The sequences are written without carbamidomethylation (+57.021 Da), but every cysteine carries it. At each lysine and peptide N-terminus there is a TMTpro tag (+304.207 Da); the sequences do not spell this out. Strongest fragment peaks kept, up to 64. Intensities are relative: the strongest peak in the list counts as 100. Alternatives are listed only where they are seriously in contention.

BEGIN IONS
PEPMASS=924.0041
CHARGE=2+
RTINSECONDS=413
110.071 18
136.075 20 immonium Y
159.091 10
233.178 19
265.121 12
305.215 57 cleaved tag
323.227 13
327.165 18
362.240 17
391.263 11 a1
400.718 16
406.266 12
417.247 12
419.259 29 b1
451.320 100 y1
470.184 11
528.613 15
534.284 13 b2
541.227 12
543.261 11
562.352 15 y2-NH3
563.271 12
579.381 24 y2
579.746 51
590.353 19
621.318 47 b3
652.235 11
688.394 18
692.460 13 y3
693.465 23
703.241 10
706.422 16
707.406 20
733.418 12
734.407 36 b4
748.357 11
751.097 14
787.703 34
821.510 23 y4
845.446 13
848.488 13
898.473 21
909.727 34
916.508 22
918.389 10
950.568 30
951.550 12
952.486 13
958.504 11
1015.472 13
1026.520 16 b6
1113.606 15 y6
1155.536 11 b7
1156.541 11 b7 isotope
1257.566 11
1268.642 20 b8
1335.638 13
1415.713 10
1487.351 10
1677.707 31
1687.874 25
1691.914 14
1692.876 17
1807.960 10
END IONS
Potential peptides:
- NDSIYEELQK, probability 99%
Chemical formula: C69[13C]14H133N15[15N]4O27; Calculated mass: 1845.9969 Da; Matched intensity: 37%; Bonds covered: 8 of 9; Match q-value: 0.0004; Protein's organism: Homo sapiens; Precursor neutral mass: 1845.994 Da

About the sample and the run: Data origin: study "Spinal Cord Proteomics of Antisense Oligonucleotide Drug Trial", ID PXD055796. Organism(s): Homo sapiens. Sample conditions: run type: fraction series; material: spinal cord tissue; extract: high-pH reversed-phase peptide fraction; fraction: 57. Digested with trypsin. Fragmentation was carried out by HCD, with Orbitrap Astral as the instrument.